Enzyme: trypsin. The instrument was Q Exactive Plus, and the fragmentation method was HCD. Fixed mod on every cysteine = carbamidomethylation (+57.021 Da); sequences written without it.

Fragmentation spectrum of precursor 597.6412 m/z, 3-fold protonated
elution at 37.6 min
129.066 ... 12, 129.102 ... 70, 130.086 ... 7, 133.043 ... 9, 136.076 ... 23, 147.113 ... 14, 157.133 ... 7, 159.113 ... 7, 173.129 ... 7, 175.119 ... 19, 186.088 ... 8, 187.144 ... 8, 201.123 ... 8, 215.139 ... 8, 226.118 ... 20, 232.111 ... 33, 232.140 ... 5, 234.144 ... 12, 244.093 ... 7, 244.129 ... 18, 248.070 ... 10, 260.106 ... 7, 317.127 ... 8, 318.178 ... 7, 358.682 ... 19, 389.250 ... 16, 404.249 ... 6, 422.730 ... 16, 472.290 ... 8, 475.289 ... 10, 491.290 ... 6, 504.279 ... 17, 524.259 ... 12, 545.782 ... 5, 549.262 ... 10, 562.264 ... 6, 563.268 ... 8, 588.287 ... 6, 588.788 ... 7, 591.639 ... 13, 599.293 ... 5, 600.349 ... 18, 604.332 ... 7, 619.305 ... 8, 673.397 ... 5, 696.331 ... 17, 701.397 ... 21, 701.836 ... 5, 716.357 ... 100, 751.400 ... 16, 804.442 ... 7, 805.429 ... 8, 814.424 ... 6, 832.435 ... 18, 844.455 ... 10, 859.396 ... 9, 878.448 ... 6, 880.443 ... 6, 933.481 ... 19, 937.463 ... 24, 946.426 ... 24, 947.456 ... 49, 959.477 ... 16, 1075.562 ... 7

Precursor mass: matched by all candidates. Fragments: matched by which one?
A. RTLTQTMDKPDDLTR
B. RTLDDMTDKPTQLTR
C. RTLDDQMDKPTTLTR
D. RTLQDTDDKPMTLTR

Select A (RTLTQTMDKPDDLTR). Ion types: b and y; matched: 16 for A, 3 for B, 3 for C and 3 for D.

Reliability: 0.99
Matched peaks: 175.119 -> y1, 187.144 -> internal-TL-CO, 215.139 -> internal-TL, 244.129 -> y4-NH3++, 358.682 -> y6++, 389.250 -> y3, 422.730 -> y7++, 472.290 -> b4, 504.279 -> y4, 591.639 -> precursor-H2O+++, 600.349 -> b5, 619.305 -> y5, 673.397 -> a6, 701.397 -> b6, 701.836 -> b12++, 716.357 -> y6, 804.442 -> a7, 814.424 -> b7-H2O, 832.435 -> b7, 844.455 -> y7, 947.456 -> b8, 959.477 -> y8, 1075.562 -> b9